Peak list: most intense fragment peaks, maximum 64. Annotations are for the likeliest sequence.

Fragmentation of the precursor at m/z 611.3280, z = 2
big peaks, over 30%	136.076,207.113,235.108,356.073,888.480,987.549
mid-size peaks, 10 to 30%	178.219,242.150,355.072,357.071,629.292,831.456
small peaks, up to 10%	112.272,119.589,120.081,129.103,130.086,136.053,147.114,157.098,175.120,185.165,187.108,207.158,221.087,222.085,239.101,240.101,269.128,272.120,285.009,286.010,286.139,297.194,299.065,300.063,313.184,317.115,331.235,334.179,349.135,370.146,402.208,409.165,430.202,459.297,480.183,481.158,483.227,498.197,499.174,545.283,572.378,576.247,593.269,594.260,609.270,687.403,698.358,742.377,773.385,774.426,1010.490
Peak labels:
- 147.114: y1
- 331.235: y3
- 459.297: y4
- 572.378: y5
- 687.403: y6
- 831.456: y8
- 888.480: y9
- 987.549: y10
- 235.108: b2
- 334.179: b3
- 129.103: y1-H2O
- 130.086: y1-NH3
- 207.113: a2
- 157.098: int(VG)
- 242.150: int(LQ)
- 136.076: immonium Y
Putative peptide: AYVGGSDLQALK 0.99
Elemental formula: C54H88N14O18
Theoretical neutral mass: 1220.6401 Da
Matched intensity: 57%
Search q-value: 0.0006
Observed mass: 1220.641 Da
Termini: one end was not made by the enzyme
Order not shown by the fragments: A1-Y2, G5-S6, A10-L11

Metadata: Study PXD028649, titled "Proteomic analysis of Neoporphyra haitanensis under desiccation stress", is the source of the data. Species sampled: Pyropia haitanensis. The study asks how the intertidal red alga Neoporphyra haitanensis responds at the protein level to desiccation and rehydration cycling. Thalli were air-dried to set relative water contents and then rehydrated. These runs compare fully hydrated thalli with thalli dried to 5% relative water content, using label-free proteomics. Proteolytic enzyme: trypsin. The mass spectrometer used was Orbitrap Fusion Lumos, with HCD as the fragmentation method.